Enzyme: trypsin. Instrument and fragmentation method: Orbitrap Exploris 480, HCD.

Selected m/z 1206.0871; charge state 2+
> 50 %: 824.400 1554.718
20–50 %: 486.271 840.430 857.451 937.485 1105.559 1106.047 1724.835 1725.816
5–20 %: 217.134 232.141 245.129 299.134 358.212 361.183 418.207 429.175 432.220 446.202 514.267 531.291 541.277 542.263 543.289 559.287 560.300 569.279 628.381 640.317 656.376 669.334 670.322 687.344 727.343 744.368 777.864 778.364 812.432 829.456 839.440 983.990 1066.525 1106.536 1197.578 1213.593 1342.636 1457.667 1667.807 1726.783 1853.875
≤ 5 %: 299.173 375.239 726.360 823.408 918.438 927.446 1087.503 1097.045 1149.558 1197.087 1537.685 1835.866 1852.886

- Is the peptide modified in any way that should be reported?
  Nope.

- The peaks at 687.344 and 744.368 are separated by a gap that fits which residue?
  The residue mass of glycine (G) is 57.021, which matches the gap of 57.024.

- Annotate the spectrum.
    232.141 y2
  361.183 y3
  432.220 y4
  569.279 y5
  640.317 y6
  727.343 y7
  824.400 y8
  937.485 y9
  1066.525 y10
  1213.593 y11
  1342.636 y12
  1457.667 y13
  1554.718 y14
  777.864 y14^2
  1667.807 y15
  1724.835 y16
  1852.886 y17
  1105.559 y20^2
  299.134 b3
  446.202 b4
  559.287 b5
  687.344 b6
  744.368 b7
  857.451 b8
  1537.685 y14-NH3
  1835.866 y17-NH3
  918.438 y17-NH3^2
  1097.045 y20-NH3^2
  429.175 b4-NH3
  541.277 b5-H2O
  542.263 b5-NH3
  669.334 b6-H2O
  670.322 b6-NH3
  726.360 b7-H2O
  839.440 b8-H2O
  840.430 b8-NH3
  418.207 a4
  531.291 a5
  829.456 a8
  1197.087 p-H2O^2
  1197.578 p-NH3^2
  217.134 int. PF-CO
  245.129 int. PF
  299.173 int. LQG
  358.212 int. PFL
  486.271 int. PFLQ
  543.289 int. PFLQG
  656.376 int. PFLQGL
  778.364 y14^2 M+1
  1853.875 y17 M+1

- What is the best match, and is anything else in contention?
  NSPFLQGLPDEFELPSAHAEGR (0.99)

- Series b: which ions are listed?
  b3, b4, b5, b6, b7 and b8.

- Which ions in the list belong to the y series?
  y2, y3, y4, y5, y6, y7, y8, y9, y10, y11, y12, y13, y14, y15, y16, y17 and y20.

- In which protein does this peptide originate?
  Phosphoribosylformylglycinamidine synthase (Amuc_0535, B2UP03), residues 130 to 151.

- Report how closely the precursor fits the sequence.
  theoretical_mz=1206.0849; error=+1.8 ppm.